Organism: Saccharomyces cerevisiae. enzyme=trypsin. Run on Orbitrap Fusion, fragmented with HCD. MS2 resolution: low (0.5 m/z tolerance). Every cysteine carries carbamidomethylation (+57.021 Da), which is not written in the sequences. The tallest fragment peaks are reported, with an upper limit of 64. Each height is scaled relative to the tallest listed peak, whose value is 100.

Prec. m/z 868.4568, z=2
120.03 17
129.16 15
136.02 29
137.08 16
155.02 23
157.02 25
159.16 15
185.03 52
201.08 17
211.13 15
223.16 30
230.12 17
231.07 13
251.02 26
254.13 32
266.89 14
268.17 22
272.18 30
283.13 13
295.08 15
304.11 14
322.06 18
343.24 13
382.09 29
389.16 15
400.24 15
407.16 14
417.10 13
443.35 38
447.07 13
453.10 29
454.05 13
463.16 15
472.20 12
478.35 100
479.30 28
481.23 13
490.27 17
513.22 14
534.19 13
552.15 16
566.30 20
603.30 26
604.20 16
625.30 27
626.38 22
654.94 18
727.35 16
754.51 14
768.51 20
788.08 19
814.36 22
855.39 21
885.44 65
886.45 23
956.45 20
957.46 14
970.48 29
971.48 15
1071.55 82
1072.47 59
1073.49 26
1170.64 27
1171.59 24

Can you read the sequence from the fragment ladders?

The precursor sits at m/z 868.4568 with charge 2+, so the neutral mass is 1734.899 Da.

y ions, from the C-terminus, starting at water plus a proton (19.018):
y(n) 155.02: +136.00 = an unassigned stretch
y(n) 268.17: +113.15 = L/I
y(n) 478.35: +210.18 = a gap, perhaps L/I + P
y(n) 625.30: +146.95 = F
y(n) 754.51: +129.21 = E
y(n) 855.39: +100.88 = T
y(n) 970.48: +115.09 = D
y(n) 1071.55: +101.07 = T
y(n) 1170.64: +99.09 = V
Intact peptide (MH+) less the final y ion: 565.27 = an unassigned stretch

b-ion ladder, read starting at the N-terminus, from a single proton (1.007):
b2 185.03: +184.02 = a gap, perhaps A + L/I, or P + S
b3 272.18: +87.15 = S
b5 566.30: +294.12 = a gap, perhaps F + F, or F + M(+15.99), or M + Y, or M(+15.99) + M(+15.99)

The steps fix [184.02 Da]S[294.12 Da]VTDTEF[210.18 Da]L[136.00 Da], where a mass stands for residues that they leave open. L stands for leucine or isoleucine, which have the same mass.

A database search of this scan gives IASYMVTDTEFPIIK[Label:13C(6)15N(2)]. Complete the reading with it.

IA weighs 184.121, for the gap of 184.02.
YM weighs 294.104, for the gap of 294.12.
PI weighs 210.137, for the gap of 210.18.
K[Label:13C(6)15N(2)] weighs 136.109, for the gap of 136.00.
Its calculated mass is 1734.899 Da, and the precursor gives 1734.899.

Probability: 0.99
Peaks accounted for:
- 120.03: imm F
- 136.02: imm Y
- 155.02: y1
- 157.02: a2
- 185.03: b2
- 254.13: b3-H2O
- 268.17: y2
- 272.18: b3
- 407.16: a4
- 417.10: b4-H2O
- 478.35: y4
- 479.30: y4 isotope
- 566.30: b5
- 625.30: y5
- 754.51: y6
- 855.39: y7
- 970.48: y8
- 971.48: y8 isotope
- 1071.55: y9
- 1072.47: y9 isotope
- 1170.64: y10
- 1171.59: y10 isotope